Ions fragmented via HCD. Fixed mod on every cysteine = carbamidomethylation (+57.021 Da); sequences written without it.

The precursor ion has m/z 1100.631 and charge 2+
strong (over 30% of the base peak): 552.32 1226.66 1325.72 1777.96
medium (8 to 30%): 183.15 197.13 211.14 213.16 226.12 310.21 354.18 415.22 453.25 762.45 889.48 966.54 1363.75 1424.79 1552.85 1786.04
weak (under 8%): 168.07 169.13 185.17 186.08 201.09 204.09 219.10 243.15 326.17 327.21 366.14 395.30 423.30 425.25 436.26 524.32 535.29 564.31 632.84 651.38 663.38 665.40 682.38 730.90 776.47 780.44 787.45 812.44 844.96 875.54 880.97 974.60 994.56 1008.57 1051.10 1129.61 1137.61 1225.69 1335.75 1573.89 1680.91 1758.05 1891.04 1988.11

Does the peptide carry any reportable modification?
Yes. To report: deamidation on Q19.

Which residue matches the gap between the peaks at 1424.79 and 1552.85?
That is a gap of 128.06, so it matches glutamine (Q) (residue mass 128.06).

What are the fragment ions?
m/z 219.10: y_2 +Q[Deamidated]A
m/z 415.22: y_4 +PV
m/z 966.54: y_9
m/z 1129.61: y_10 +Y
m/z 1226.66: y_11 +P
m/z 1325.72: y_12 +V
m/z 1424.79: y_13 +V
m/z 1552.85: y_14 +Q
m/z 1680.91: y_15 +Q
m/z 1777.96: y_16 +P
m/z 889.48: y_16++
m/z 1891.04: y_17 +I
m/z 1988.11: y_18 +P
m/z 994.56: y_18++
m/z 1051.10: y_19++ +L
m/z 213.16: b_2 +VL
m/z 310.21: b_3 +P
m/z 423.30: b_4 +I
m/z 776.47: b_7 +PQQ
m/z 875.54: b_8 +V
m/z 974.60: b_9 +V
m/z 1786.04: b_16
m/z 201.09: y_2-H2O
m/z 880.97: y_16-NH3++
m/z 185.17: a_2
m/z 395.30: a_4
m/z 1758.05: a_16
m/z 169.13: internal VP-CO
m/z 183.15: internal LP-CO
m/z 197.13: internal VP
m/z 211.14: internal LP
m/z 226.12: internal PQ
m/z 326.17: internal PVQ[Deamidated]
m/z 327.21: internal QVV
m/z 354.18: internal PQQ
m/z 436.26: internal PIPQ
m/z 453.25: internal PQQV
m/z 552.32: internal PQQVV
m/z 564.31: internal PIPQQ
m/z 663.38: internal PIPQQV

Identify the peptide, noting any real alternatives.
VLPIPQQVVPYPQRAVPVQ[Deamidated]A
Est. probability: 0.99